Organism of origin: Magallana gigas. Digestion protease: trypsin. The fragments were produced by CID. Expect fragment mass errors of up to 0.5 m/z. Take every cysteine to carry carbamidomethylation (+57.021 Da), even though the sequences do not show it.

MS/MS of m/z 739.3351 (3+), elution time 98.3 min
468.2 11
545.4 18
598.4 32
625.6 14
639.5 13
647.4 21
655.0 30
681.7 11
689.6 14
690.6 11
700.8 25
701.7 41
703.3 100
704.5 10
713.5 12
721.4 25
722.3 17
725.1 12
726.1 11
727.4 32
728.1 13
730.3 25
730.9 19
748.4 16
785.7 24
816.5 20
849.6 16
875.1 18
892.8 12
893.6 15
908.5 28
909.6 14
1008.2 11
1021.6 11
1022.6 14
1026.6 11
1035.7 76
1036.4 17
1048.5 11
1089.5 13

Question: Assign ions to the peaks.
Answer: 647.4: y(7) | 748.4: y(8) +T | 908.5: y(9) +C | 1021.6: y(10) +L | 1022.6: y(19)^2+ | 468.2: b(9)^2+ | 1048.5: b(10) +I | 598.4: b(11)^2+ +F | 655.0: b(12)^2+ +L | 785.7: b(14)^2+ +CT | 849.6: b(16)^2+ +GA | 1035.7: b(20)^2+ | 909.6: y(9) 13C

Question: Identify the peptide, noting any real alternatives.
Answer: DGHPSNPDDIFLCTGASDGIK (firm)